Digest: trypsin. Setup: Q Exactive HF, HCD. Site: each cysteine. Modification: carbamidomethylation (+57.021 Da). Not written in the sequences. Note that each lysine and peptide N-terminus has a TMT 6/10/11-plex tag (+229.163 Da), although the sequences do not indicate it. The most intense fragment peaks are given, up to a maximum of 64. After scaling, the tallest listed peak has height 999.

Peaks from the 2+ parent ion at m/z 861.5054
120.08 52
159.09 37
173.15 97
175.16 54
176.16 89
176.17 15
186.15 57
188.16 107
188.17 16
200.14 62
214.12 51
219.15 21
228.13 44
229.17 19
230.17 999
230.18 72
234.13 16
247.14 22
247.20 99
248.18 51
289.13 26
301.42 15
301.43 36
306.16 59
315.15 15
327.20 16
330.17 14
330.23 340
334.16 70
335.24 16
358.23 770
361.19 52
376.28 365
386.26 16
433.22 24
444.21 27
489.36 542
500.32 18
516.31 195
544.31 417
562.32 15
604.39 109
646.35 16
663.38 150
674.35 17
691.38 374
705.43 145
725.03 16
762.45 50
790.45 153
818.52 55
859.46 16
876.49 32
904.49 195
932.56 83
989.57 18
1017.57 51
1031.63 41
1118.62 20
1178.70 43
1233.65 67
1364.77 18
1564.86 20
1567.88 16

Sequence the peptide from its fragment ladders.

Precursor at m/z 861.5054 and 2+, hence neutral mass 1720.996 Da.

y ions in order from the C-terminus, measured from water plus a proton (19.018):
y1 376.28: +357.26 = K(+229.16)
y2 489.36: +113.08 = L/I
y3 604.39: +115.03 = D
y4 705.43: +101.04 = T
y5 818.52: +113.09 = L/I
y6 932.56: +114.04 = N
y7 1031.63: +99.07 = V
y8 1178.70: +147.07 = F
y9 1364.77: +186.07 = W
From the last y ion to the intact peptide (MH+): 357.23 = Q with the terminal +229.16

b ladder, read from the N-terminal end, beginning with a proton (1.007):
b1 358.23: +357.22 = Q with the terminal +229.16
b2 544.31: +186.08 = W
b3 691.38: +147.07 = F
b4 790.45: +99.07 = V
b5 904.49: +114.04 = N
b6 1017.57: +113.08 = L/I
b7 1118.62: +101.05 = T
b8 1233.65: +115.03 = D
How far from the last b ion to MH+ minus water? 470.34 = a gap that may be K(+229.16) + L/I (this step gives no order)

The assignment is QWFVNITDIK, and calculation gives its mass as 1720.992 Da. The masses do not tell L from I, so that choice is not read from the ladders.

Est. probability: 0.99
Identified fragments:
- y1, 376.28
- y2, 489.36
- y3, 604.39
- y4, 705.43
- y5, 818.52
- y6, 932.56
- y7, 1031.63
- y7^2, 516.31
- y8, 1178.70
- y9, 1364.77
- b1, 358.23
- b2, 544.31
- b3, 691.38
- b4, 790.45
- b5, 904.49
- b6, 1017.57
- b7, 1118.62
- b8, 1233.65
- b3-NH3, 674.35
- a1, 330.23
- a3, 663.38
- a4, 762.45
- a5, 876.49
- a6, 989.57
- int(NI-CO), 200.14
- int(VN), 214.12
- int(FV-CO), 219.15
- int(NI), 228.13
- int(FV), 247.14
- int(WF-CO), 306.16
- int(VNI), 327.20
- int(ITD), 330.17
- int(WF), 334.16
- int(FVN), 361.19
- int(WFV), 433.22
- int(NITD), 444.21
- F immonium, 120.08
- W immonium, 159.09
- intact tag, 230.17